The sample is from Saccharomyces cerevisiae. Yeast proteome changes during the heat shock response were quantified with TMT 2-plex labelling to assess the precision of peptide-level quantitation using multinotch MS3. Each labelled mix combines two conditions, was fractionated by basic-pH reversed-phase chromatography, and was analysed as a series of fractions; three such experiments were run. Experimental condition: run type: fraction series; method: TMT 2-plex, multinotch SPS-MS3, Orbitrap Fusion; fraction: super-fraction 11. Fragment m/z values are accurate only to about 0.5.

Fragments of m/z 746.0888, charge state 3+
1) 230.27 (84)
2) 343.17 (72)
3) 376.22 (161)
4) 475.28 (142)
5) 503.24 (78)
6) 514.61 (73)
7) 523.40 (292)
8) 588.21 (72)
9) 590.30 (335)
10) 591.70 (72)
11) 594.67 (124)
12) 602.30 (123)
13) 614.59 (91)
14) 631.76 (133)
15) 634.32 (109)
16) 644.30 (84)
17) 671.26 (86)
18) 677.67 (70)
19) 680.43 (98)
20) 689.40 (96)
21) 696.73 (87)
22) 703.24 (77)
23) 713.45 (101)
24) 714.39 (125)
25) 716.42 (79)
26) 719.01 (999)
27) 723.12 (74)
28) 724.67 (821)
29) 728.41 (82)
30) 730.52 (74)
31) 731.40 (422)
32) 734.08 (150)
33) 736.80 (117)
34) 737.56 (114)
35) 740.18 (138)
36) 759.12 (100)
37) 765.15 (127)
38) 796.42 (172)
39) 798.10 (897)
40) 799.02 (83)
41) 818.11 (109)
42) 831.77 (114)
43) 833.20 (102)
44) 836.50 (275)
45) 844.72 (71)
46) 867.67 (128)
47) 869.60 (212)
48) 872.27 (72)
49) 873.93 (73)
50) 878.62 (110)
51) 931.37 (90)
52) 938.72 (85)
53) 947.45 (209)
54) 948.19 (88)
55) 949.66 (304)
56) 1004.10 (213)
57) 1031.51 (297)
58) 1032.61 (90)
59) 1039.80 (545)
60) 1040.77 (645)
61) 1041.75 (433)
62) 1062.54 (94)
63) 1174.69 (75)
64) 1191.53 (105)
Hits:
1. [TMT6plex]-LC[Carbamidomethyl]VEFAIENSNVVK[TMT6plex]R - 99%
Chemical formula: C93[13C]8H168N24[15N]2O28S | Monoisotopic mass: 2235.2451 Da | Bond coverage: 10 of 14 | Organism: Saccharomyces cerevisiae
Labelled peaks:
m/z 343.17: b1+
m/z 475.28: a2+ or b6++
m/z 602.30: b3+
m/z 614.59: y3-NH3+
m/z 631.76: y3+
m/z 730.52: y4+
m/z 731.40: b4+
m/z 818.11: y12++
m/z 844.72: y5+
m/z 867.67: y13++
m/z 878.62: b5+
m/z 938.72: y14-H2O++
m/z 949.66: b6+
m/z 1062.54: b7+
m/z 1174.69: y8+